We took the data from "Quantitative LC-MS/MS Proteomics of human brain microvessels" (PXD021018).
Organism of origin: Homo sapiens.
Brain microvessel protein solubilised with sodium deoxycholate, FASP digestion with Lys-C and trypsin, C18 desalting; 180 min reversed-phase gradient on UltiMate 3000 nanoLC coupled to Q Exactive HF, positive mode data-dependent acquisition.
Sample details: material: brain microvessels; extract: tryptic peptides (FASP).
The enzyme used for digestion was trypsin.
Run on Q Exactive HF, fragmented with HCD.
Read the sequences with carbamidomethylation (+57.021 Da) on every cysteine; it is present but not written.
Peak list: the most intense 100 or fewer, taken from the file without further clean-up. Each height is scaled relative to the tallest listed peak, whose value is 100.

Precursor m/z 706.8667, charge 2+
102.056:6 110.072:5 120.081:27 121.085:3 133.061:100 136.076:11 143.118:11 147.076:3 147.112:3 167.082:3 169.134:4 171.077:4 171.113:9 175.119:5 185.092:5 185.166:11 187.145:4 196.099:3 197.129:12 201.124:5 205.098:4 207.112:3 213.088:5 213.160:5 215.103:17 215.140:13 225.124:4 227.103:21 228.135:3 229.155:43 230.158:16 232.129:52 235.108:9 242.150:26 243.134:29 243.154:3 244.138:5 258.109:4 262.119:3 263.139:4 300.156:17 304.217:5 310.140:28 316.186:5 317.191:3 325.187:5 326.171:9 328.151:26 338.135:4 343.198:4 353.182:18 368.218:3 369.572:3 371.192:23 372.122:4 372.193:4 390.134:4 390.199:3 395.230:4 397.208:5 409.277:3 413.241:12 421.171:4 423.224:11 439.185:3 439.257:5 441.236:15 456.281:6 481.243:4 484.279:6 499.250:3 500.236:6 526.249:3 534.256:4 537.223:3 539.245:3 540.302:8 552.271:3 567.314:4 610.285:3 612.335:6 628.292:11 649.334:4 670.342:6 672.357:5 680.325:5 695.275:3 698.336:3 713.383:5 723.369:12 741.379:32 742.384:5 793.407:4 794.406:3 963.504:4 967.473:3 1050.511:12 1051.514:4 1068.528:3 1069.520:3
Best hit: AGLELGAEPETIVN (firm, 99%)
Modifications: none | Molecular formula: C61H101N15O23 | Bonds covered: 9 of 13 | Source protein: Nidogen-2 (NID2, Q14112) | Species: Homo sapiens | Measured neutral mass: 1411.719 Da | Stretches of unproven order: A1-L3, G6-A7, P9-E10
Peaks accounted for:
immonium E	102.056
y1+	133.061
y2-NH3+	215.103
y2+	232.129
b3+	242.150
b3+ M+1	243.154
int. GAE	258.109
int. GLE	300.156
int. PET-H2O	310.140
int. PET	328.151
a4+	343.198
b4-H2O+	353.182
b4+	371.192
b4+ M+1	372.193
int. GLEL	413.241
int. PETI	441.236
a5+	456.281
b5+	484.279
int. PETIV	540.302
b7+	612.335
y6+	672.357
a8+	713.383
b8-H2O+	723.369
b8+	741.379
b8+ M+1	742.384
b10+	967.473
b11-H2O+	1050.511
b11-H2O+ M+1	1051.514
b11+	1068.528